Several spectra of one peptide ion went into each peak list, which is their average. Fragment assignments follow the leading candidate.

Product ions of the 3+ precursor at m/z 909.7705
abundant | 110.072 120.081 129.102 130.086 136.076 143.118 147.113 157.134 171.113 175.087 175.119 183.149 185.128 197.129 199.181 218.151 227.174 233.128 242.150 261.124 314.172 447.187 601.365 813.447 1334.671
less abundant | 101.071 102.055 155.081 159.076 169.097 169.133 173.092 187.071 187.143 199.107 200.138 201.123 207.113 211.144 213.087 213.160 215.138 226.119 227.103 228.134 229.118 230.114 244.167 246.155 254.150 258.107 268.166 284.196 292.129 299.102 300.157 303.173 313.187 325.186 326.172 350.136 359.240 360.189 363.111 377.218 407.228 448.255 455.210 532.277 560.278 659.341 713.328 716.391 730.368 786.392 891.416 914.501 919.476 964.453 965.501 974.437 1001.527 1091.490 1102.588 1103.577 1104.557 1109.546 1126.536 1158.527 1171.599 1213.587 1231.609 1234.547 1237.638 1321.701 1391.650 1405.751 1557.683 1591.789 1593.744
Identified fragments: immonium E = 102.055, immonium Y = 136.076, a2 = 143.118, b2 = 171.113, y1 = 175.119, b3 = 242.150, y2 = 246.155, internal-ELA = 314.172, internal-PDL = 326.172, y3 = 359.240, y7++ = 407.228, internal-PDLE = 455.210, y5 = 601.365, y6 = 716.391, y7 = 813.447, y8 = 914.501, y9 = 1001.527, y10 = 1102.588, y10 isotope = 1103.577, y19++ = 1126.536, y11 = 1231.609, y12 = 1391.650
Peptide: GLAYAPYAD(ox)LVWC(cam)ETSTPDLELAR 99%
Monoisotopic mass: 2726.2898 Da | Protein match: Isocitrate lyase (aceA, P0A9G6) | Species: Escherichia coli | Order not shown by the fragments: G1-L2, Y4-A5, P6-W12, L20-E21

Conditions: The sample is from Escherichia coli. Frag. method: HCD.